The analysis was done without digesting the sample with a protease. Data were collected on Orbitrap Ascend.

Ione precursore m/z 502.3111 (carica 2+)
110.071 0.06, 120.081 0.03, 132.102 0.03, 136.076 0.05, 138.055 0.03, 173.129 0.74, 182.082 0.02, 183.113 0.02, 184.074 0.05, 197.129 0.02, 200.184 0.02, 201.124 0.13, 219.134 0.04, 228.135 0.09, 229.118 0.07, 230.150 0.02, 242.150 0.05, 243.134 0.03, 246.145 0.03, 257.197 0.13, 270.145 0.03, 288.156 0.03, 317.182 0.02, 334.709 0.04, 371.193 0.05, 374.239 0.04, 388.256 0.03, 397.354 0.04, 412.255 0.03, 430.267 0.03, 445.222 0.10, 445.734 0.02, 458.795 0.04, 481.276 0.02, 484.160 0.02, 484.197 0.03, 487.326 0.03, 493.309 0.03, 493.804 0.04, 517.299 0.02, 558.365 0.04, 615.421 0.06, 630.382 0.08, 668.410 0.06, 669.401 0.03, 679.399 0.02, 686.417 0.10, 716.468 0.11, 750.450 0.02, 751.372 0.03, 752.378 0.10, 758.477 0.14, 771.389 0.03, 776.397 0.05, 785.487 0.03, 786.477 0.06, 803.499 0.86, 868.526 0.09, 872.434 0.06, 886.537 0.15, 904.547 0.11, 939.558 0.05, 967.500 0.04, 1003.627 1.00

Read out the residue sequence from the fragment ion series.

Precursor m/z 502.3111, charge 2+, neutral mass 1002.608 Da.

y ions, from the C-terminus, starting at water plus a proton (19.018):
y2 246.145: +227.127 = a gap that fits A + R, or L/I + N, or Q + V (order open)
y3 374.239: +128.094 = K
y4 487.326: +113.087 = L/I
y5 615.421: +128.095 = K
y6 716.468: +101.047 = T
y7 803.499: +87.031 = S
The last y ion falls 200.12 short of MH+, which corresponds to a gap that fits L/I + S, or T + V (order open)

b ions in order from the N-terminus, measured from a proton (1.007):
b2 201.124: +200.117 = a gap that fits L/I + S, or T + V (order open)
b3 288.156: +87.032 = S
b5 517.299: +229.143 = a gap that fits K + T (order open)
b6 630.382: +113.083 = L/I
b7 758.477: +128.095 = K
b8 886.537: +128.060 = Q
(MH+ - H2O) less the final b ion: 99.07 = V

Together the steps give <gap 200.117>STKLKQV, with each open stretch written as its mass. Any L could be I.

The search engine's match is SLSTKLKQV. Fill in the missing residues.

200.117: SL, 200.116 by calculation
Peptide mass: 1002.607 Da (calculated).

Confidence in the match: 99%
Peak identities: {"y7": 803.499, "a2": 173.129, "b8": 886.537, "b7": 758.477, "b2": 201.124, "y6": 716.468, "y2-H2O": 228.135, "b8-H2O": 868.526, "b6": 630.382, "y2-NH3": 229.118, "y5": 615.421, "y7-NH3": 786.477, "b4-H2O": 371.193, "y3": 374.239, "y8 2+": 458.795, "int LSTK": 430.267, "b3": 288.156, "y2": 246.145, "y4": 487.326, "p-H2O 2+": 493.309, "y7-H2O": 785.487, "b3-H2O": 270.145, "int STK": 317.182, "b2-H2O": 183.113, "b5": 517.299, "int TK": 230.150}